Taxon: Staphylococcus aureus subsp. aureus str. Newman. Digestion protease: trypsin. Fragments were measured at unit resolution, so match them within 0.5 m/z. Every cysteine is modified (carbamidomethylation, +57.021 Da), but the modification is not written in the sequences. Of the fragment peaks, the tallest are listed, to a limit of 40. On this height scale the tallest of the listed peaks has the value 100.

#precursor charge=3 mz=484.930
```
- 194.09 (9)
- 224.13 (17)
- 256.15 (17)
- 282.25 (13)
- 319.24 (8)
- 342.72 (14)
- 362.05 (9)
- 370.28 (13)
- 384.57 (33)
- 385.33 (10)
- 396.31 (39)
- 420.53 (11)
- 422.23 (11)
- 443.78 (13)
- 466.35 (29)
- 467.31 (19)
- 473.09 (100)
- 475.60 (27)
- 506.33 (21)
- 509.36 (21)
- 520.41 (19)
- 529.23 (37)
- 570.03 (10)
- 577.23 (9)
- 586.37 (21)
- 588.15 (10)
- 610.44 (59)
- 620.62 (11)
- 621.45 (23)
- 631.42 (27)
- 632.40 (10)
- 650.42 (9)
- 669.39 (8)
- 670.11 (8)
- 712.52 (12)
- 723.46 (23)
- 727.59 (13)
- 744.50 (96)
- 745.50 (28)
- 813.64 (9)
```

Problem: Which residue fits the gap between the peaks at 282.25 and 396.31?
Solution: The gap equals 114.06 and corresponds to asparagine (N), which has a residue mass of 114.04.

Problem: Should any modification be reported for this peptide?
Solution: Yes - a heavy SILAC label on K2 and a heavy SILAC label on R12.

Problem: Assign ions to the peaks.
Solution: 473.09 b8^2 | 610.44 y5 | 396.31 y3 | 529.23 b9^2 | 723.46 y6-H2O | 586.37 b10^2 | 509.36 y4 | 520.41 b9-H2O^2 | 282.25 y2 | 712.52 b6 | 422.23 b7^2

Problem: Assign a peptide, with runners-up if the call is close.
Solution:
* GK(+8)LNQYMTLNPR(+10): 0.99

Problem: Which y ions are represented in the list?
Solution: y2, y3, y4 and y5.

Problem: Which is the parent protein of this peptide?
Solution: Citrate synthase (citZ, A0A0H3K8Z0), residues 65 to 76.